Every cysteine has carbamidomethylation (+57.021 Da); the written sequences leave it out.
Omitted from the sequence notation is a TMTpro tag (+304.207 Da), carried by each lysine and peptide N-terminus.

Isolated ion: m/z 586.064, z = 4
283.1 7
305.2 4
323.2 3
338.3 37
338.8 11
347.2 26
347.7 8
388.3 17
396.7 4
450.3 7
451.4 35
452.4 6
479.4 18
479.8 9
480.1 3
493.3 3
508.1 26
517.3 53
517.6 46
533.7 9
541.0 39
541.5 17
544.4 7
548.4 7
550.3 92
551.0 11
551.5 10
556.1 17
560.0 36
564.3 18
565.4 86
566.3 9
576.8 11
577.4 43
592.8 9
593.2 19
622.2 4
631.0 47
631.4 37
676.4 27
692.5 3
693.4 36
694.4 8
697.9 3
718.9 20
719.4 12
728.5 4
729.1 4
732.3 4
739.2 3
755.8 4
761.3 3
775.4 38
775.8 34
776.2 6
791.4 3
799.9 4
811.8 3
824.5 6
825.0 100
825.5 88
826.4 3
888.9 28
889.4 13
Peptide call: FNGGYHGHFDLVQNK [99%]
Formula: C95[13C]14H159N25[15N]4O28
Monoisotopic mass: 2340.2260 Da
Protein's organism: Streptomyces formicae
Observed mass: 2340.227 Da
Order not fixed by the main ion series: F1-D10
Fragment ions: 347.2 [y3++] | 451.4 [y1+] | 479.8 [b10+++] | 517.6 [b11+++] | 550.3 [b12+++] | 565.4 [y2+] | 631.0 [y14+++ or b14+++] | 676.4 [y3-NH3+] | 693.4 [y3+] | 694.4 [y3+ iso1] | 718.9 [b10++] | 775.4 [b11++] | 825.0 [b12++] | 889.4 [b13++]

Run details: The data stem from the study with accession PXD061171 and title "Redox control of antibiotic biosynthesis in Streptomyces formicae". The sample is from Streptomyces formicae. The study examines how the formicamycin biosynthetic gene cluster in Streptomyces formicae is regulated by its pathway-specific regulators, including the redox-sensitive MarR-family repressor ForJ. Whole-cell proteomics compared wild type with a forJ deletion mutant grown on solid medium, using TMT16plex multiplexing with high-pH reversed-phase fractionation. Sample details: material: whole-cell biomass; medium: SFM agar; time: 5 days growth. Proteins were digested with trypsin. Precursors were fragmented using CID; instrument: Orbitrap Eclipse. Low-resolution MS/MS; allow 0.5 m/z on fragment masses.